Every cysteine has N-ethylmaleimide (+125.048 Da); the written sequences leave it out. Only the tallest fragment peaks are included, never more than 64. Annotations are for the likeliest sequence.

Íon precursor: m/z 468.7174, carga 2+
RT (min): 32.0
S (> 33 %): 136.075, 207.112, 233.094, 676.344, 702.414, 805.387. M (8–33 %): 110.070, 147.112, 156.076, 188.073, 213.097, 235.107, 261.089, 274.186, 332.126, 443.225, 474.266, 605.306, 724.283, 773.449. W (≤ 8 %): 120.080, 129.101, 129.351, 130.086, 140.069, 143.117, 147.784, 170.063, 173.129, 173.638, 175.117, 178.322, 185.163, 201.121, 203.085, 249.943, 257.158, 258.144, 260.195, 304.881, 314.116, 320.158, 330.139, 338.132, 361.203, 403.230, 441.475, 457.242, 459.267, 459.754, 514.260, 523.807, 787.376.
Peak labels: 175.117 y1 +R, 274.186 y2 +V, 403.230 y3 +E, 474.266 y4 +A, 605.306 y5 +M, 676.344 y6 +A, 805.387 y7 +E, 261.089 b2 +ME, 332.126 b3 +A, 257.158 y2-NH3, 457.242 y4-NH3, 787.376 y7-H2O, 314.116 b3-H2O, 233.094 a2, 203.085 int AM
Ranked matches:
- MEAMAEVR 0.99
Modified residues: none
Backbone bonds with an ion: 7 of 7
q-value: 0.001
Order taken from the database: none

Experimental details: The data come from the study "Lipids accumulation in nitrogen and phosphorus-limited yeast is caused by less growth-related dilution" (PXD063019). The study covers Yarrowia lipolytica and Rhodotorula toruloides. The study tests whether lipid accumulation in nitrogen- or phosphorus-limited oleaginous yeasts comes from higher lipid biosynthetic flux or from less dilution by growth, using 13C-glucose tracing and quantitative proteomics in Rhodotorula toruloides and Yarrowia lipolytica. These runs are label-free, absolute-quantification proteomics of R. toruloides lysate spiked with the UPS2 standard and fractionated by reverse-phase HPLC. Recorded for this sample: strain: IFO0880; material: cells; method: label-free data-dependent acquisition, Orbitrap Fusion Lumos. Digestion of the proteins employed trypsin. Fragmentation type: HCD.